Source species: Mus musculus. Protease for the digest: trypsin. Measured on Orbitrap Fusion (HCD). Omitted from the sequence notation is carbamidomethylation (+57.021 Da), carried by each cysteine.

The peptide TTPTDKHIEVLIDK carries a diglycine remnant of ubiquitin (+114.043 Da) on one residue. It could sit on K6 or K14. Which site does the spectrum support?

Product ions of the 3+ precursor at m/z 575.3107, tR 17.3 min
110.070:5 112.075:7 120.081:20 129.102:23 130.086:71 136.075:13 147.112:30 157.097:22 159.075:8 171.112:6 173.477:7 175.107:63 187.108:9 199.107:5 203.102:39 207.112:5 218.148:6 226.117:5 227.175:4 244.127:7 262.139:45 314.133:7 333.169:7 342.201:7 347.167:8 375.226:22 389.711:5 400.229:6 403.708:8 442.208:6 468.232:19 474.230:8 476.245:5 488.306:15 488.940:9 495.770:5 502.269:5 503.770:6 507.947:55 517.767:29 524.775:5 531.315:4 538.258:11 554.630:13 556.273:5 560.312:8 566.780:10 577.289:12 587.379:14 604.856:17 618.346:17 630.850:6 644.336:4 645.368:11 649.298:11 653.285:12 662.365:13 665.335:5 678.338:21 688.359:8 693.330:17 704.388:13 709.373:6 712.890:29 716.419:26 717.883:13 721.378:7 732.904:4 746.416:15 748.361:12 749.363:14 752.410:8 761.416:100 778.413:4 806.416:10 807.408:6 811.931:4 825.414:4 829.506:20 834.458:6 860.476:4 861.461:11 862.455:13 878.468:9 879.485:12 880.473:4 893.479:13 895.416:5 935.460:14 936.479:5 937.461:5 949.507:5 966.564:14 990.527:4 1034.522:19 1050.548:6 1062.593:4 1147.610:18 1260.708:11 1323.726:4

Site = K6; peptide = TTPTDK[GG]HIEVLIDK. Ion evidence (y1 at 147.112, y2 at 262.139 and y6 at 716.419) fits K6, not K14.

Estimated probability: 99%
Interpreted peaks:
ion	m/z
y1 +K	147.112
y2 +D	262.139
y3 +I	375.226
y4 +L	488.306
y5 +V	587.379
y6 +E	716.419
y7 +I	829.506
y8 +H	966.564
y9²⁺ +K[GG]	604.856
y10 +D	1323.726
y10²⁺	662.365
y11²⁺ +T	712.890
y12²⁺ +P	761.416
y12³⁺	507.947
y13²⁺ +T	811.931
b2 +TT	203.102
b7	895.416
y1-H2O	129.102
y1-NH3	130.086
y2-H2O	244.127
y12-H2O²⁺	752.410
a2	175.107
TP-CO internal	171.112
TP internal	199.107
LI internal	227.175
PTD internal	314.133
IEV internal	342.201
PTDK[GG] internal	556.273
PTDK[GG]H internal	693.330
PTDK[GG]HI internal	806.416
imm(H)	110.070